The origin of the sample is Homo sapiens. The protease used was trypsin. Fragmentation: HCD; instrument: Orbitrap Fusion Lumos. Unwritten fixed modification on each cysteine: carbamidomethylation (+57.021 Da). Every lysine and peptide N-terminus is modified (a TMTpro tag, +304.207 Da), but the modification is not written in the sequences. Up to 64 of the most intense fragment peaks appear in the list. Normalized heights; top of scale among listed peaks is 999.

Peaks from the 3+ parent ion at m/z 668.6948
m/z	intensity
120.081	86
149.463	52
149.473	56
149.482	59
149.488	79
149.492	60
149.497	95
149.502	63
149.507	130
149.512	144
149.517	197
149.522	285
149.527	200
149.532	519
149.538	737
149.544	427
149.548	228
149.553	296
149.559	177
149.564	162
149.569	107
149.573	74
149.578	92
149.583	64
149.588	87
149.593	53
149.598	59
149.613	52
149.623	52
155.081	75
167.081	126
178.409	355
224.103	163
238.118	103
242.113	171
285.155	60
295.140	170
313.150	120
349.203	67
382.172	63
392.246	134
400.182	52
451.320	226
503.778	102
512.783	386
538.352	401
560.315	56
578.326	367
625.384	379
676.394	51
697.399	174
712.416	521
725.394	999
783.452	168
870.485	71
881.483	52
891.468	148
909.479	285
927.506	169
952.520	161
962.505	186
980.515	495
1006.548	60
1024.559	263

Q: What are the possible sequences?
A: SWFPSAPGSASSSK
Confidence: 99%

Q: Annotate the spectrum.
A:
mz,ion
451.320,y(1)
538.352,y(2)
625.384,y(3)
712.416,y(4)
783.452,y(5)
870.485,y(6)
927.506,y(7)
1024.559,y(8)
512.783,y(8)^2
392.246,b(1)
578.326,b(2)
725.394,b(3)
909.479,b(5)
980.515,b(6)
1006.548,y(8)-H2O
503.778,y(8)-H2O^2
560.315,b(2)-H2O
891.468,b(5)-H2O
962.505,b(6)-H2O
697.399,a(3)
881.483,a(5)
952.520,a(6)
155.081,int(PG)
224.103,int(PGS-H2O)
242.113,int(PGS)
313.150,int(SAPG)
400.182,int(PGSAS)
120.081,imm. F

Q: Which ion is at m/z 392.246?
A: Peak at m/z 392.246, assigned b(1): the first residue (S), charge 1+.

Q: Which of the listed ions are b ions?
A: b1, b2, b3, b5 and b6.

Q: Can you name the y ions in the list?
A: y1, y2, y3, y4, y5, y6, y7 and y8.

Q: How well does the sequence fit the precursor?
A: Since the calculated m/z is 668.6943, the error works out to +0.8 ppm.